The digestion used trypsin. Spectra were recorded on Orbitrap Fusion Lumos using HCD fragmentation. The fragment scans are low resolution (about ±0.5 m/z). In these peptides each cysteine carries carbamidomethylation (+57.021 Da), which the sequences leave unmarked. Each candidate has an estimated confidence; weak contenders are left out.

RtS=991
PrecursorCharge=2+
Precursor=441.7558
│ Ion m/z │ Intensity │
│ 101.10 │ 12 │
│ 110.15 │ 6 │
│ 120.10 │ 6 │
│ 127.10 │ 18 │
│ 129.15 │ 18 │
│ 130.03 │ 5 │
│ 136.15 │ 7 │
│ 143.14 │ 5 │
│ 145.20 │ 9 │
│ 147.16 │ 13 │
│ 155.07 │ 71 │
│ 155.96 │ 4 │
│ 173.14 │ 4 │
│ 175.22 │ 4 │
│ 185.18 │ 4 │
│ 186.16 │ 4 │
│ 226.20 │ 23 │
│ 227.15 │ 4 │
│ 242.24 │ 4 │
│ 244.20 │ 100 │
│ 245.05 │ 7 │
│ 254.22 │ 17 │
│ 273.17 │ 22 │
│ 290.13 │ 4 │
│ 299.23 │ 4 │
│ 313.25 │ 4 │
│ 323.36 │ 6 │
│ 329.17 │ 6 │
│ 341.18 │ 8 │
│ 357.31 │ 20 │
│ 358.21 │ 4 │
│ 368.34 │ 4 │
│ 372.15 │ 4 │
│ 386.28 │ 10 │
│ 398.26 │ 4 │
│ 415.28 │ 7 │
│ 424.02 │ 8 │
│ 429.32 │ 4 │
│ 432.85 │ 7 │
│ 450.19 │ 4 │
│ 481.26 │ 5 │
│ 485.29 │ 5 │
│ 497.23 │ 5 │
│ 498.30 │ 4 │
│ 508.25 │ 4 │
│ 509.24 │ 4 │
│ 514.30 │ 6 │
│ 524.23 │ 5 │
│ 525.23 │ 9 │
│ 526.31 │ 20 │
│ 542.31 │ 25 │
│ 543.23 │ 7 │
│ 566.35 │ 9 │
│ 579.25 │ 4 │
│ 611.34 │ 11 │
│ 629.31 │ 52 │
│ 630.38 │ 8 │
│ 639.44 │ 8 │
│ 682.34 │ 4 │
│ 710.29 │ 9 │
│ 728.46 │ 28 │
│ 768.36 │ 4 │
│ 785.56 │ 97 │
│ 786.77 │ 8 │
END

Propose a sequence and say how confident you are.
PGVSGQLPK
Certainty: 99%

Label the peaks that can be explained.
147.16: y1
244.20: y2
357.31: y3
485.29: y4
542.31: y5
629.31: y6
728.46: y7
785.56: y8
155.07: b2
254.22: b3
341.18: b4
398.26: b5
526.31: b6
639.44: b7
129.15: y1-18
508.25: b6-18
509.24: b6-17
127.10: a2
313.25: a4
226.20: a3 or y2-18
611.34: y6-18 or a7
358.21: y3 13C
543.23: y5 13C
630.38: y6 13C

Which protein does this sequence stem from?
Zinc finger and BTB domain-containing protein 21 (ZBTB21, Q9ULJ3, Homo sapiens), residues 256 to 264.

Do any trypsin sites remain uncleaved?
No site was missed.

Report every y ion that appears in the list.
y1, y2, y3, y4, y5, y6, y7 and y8.